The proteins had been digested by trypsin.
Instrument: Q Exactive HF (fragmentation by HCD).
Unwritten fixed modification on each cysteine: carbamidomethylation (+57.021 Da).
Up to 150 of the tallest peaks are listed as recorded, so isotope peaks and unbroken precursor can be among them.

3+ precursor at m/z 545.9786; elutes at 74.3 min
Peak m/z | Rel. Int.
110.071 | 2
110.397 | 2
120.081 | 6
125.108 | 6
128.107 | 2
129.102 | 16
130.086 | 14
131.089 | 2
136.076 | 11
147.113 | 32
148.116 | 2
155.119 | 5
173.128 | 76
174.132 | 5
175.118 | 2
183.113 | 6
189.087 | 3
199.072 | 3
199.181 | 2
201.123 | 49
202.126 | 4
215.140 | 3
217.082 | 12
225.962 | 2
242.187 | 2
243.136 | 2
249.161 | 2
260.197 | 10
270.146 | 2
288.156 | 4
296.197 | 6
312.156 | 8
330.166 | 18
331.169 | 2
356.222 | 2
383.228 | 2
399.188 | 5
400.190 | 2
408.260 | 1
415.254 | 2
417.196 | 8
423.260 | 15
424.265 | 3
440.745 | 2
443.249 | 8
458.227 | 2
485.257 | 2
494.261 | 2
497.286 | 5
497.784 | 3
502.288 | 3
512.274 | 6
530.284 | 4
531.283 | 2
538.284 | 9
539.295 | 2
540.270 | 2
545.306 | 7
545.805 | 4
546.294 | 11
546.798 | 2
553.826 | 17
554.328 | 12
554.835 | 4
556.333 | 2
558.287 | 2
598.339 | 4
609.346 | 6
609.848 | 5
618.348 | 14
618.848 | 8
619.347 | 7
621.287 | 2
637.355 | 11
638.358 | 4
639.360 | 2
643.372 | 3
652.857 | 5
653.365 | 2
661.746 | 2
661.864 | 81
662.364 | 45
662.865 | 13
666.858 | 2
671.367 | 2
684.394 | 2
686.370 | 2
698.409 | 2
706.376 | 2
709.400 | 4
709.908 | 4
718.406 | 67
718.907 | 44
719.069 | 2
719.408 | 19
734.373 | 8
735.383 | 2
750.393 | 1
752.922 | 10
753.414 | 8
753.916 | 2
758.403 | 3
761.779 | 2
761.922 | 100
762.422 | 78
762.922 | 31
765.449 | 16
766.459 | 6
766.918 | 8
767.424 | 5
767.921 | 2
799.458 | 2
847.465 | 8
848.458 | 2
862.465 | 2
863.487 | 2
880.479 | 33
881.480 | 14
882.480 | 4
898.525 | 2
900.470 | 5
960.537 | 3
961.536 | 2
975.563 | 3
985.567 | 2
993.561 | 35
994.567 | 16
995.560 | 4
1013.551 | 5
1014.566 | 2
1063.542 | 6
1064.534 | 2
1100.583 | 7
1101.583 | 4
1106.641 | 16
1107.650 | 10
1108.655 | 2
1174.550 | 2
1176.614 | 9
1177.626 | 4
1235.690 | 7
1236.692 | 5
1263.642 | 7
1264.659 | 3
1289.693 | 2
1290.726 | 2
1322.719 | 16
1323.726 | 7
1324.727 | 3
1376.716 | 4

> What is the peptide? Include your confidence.
LSLSELLDKVDYIK
Conf.: confident, 99%

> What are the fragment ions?
y1-H2O: 129.102
y1-NH3: 130.086
y1-NH3 13C: 131.089
imm(Y): 136.076
y1: 147.113
y1 13C: 148.116
a2: 173.128
a2 13C: 174.132
b2-H2O: 183.113
int(SE-CO): 189.087
int(SE-H2O): 199.072
b2: 201.123
b2 13C: 202.126
int(EL-CO): 215.140
int(SE): 217.082
y2-H2O: 242.187
int(EL): 243.136
y2: 260.197
int(SLS-H2O): 270.146
int(SLS): 288.156
b3-H2O: 296.197
int(LSE-H2O): 312.156
int(LSE): 330.166
int(LSE) 13C: 331.169
y6²⁺: 383.228
int(SLSE): 417.196
y3: 423.260
y3 13C: 424.265
y7²⁺: 440.745
int(LSEL): 443.249
int(DKVD): 458.227
y8²⁺: 497.286
y8²⁺ 13C: 497.784
a5: 502.288
b5-H2O: 512.274
b5: 530.284
b5 13C: 531.283
y4: 538.284
y9²⁺: 553.826
y9²⁺ 13C: 554.328
y9²⁺ 13C2: 554.835
y10-H2O²⁺: 609.346
y10-H2O²⁺ 13C: 609.848
y10²⁺: 618.348
y10²⁺ 13C: 618.848
y10²⁺ 13C2: 619.347
y5: 637.355
y5 13C: 638.358
y5 13C2: 639.360
b6: 643.372
y11-H2O²⁺: 652.857
y11²⁺: 661.864
y11²⁺ 13C: 662.364
y11²⁺ 13C2: 662.865
y12-H2O²⁺: 709.400
y12-H2O²⁺ 13C: 709.908
y12²⁺: 718.406
y12²⁺ 13C: 718.907
y12²⁺ 13C2: 719.408
y13-H2O²⁺: 752.922
y13-NH3²⁺: 753.414
y13-NH3²⁺ 13C: 753.916
y13²⁺: 761.922
y13²⁺ 13C: 762.422
y13²⁺ 13C2: 762.922
y6: 765.449
y6 13C: 766.459
y7-H2O: 862.465
y7: 880.479
y7 13C: 881.480
y7 13C2: 882.480
y8: 993.561
y8 13C: 994.567
y9: 1106.641
y9 13C: 1107.650
y9 13C2: 1108.655
y10: 1235.690
y10 13C: 1236.692
y11: 1322.719
y11 13C: 1323.726
y11 13C2: 1324.727

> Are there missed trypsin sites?
Missed after K9; count 1.